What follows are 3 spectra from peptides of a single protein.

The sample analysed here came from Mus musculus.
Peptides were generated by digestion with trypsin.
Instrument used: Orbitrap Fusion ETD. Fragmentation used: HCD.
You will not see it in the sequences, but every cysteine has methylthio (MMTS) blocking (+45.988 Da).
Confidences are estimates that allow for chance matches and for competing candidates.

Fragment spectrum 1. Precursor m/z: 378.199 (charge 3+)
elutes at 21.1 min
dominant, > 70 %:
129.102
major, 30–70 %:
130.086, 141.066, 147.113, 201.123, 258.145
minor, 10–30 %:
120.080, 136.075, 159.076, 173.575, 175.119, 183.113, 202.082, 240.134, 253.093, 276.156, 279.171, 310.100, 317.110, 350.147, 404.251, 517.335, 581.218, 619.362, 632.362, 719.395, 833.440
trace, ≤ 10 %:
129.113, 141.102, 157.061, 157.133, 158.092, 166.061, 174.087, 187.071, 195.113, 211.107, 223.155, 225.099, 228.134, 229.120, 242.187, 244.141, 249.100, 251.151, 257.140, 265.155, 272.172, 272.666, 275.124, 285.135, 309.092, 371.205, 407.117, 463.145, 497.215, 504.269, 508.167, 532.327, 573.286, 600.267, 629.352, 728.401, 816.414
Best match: ADLNSDIKEK, probability 99%
Peak labels:
mz,ion
129.102,y1-H2O
130.086,y1-NH3
147.113,y1
159.076,a2
187.071,b2
258.145,y2-H2O
276.156,y2
317.110,internal NSD
404.251,y3
517.335,y4
632.362,y5
719.395,y6
816.414,y7-NH3
833.440,y7

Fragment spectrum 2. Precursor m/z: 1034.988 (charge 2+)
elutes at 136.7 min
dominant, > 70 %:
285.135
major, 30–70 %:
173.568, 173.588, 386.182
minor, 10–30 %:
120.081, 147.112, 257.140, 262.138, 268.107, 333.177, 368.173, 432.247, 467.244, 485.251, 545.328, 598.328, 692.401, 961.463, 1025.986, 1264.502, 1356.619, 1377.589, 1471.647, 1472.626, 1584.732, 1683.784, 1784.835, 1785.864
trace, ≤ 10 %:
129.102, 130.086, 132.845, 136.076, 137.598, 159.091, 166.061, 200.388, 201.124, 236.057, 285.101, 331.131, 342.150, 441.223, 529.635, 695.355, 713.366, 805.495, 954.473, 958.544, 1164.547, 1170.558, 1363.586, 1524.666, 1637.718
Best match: FHTVIDGECSEIFLVADK, probability 99%
Peak labels:
mz,ion
120.081,Imm-F
129.102,y1-H2O
130.086,y1-NH3
147.112,y1
201.124,internal TV
257.140,a2
262.138,y2
285.135,b2
333.177,y3
368.173,b3-H2O
386.182,b3
432.247,y4
467.244,b4-H2O
485.251,b4
545.328,y5
598.328,b5
692.401,y6
695.355,b6-H2O
713.366,b6
805.495,y7
961.463,y17²⁺
1025.986,p-H2O²⁺
1170.558,y10
1264.502,b11
1356.619,y12
1377.589,b12
1471.647,y13
1524.666,b13
1584.732,y14
1637.718,b14
1683.784,y15
1784.835,y16

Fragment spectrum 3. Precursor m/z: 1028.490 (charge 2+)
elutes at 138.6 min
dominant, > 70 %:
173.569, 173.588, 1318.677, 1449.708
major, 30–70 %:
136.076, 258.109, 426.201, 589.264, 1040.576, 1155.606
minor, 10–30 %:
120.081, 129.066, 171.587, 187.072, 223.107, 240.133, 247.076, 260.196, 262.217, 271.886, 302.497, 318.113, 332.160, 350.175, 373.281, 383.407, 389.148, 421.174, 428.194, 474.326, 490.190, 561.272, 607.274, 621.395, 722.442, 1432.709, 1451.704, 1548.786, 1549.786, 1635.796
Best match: AGEYSVMYDGFNTFTILK, probability 99%
Peak labels:
mz,ion
120.081,Imm-F
129.066,b2
136.076,Imm-Y
187.072,internal GE
258.109,b3
260.196,y2
373.281,y3
421.174,b4
474.326,y4
490.190,b5-H2O
589.264,b6-H2O
607.274,b6
621.395,y5
722.442,y6
1040.576,y9
1155.606,y10
1318.677,y11
1432.709,y12-NH3
1449.708,y12
1548.786,y13
1549.786,y13 M+1
1635.796,y14

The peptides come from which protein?
Major urinary protein 4 (Mup4, P11590).

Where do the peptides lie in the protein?
FHTVIDGECSEIFLVADK (72-89), AGEYSVMYDGFNTFTILK (93-110), ADLNSDIKEK (140-149).

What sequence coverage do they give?
The peptides include 46 of the 178 residues of the protein (26%).